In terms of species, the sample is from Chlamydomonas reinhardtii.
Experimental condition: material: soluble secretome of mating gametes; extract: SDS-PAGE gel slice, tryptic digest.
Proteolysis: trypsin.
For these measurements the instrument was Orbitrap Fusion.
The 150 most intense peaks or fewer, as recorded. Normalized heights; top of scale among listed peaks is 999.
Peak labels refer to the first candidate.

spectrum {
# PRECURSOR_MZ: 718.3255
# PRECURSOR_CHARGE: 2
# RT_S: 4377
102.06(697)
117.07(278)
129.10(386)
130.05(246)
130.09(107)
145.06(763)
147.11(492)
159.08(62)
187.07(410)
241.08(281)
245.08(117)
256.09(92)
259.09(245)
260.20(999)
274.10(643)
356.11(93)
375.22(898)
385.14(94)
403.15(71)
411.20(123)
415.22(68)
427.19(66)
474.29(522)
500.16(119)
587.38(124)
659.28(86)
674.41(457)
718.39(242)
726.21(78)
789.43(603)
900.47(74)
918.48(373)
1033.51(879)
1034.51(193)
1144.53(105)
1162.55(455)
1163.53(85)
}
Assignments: 147.11 y1, 260.20 y2, 375.22 y3, 474.29 y4, 587.38 y5, 674.41 y6, 789.43 y7, 918.48 y8, 1033.51 y9, 1162.55 y10, 145.06 b2, 274.10 b3, 403.15 b4, 129.10 y1-H2O, 130.09 y1-NH3, 900.47 y8-H2O, 1144.53 y10-H2O, 256.09 b3-H2O, 385.14 b4-H2O, 500.16 b5-H2O, 117.07 a2, 159.08 internal-GE-CO, 187.07 internal-GE, 241.08 internal-EE-H2O, 245.08 internal-ED, 259.09 internal-EE, 415.22 internal-DSLV, 102.06 Imm-E, 1034.51 y9 isotope
Assignment: SGEEDEDSLVDLK - 0.99
Chemical formula: C58H94N14O28
Monoisotopic mass: 1434.6362 Da
Precursor mass error: +0.2 ppm
Share of listed intensity explained: 91%
Bond coverage: 11 of 12
Precursor neutral mass: 1434.636 Da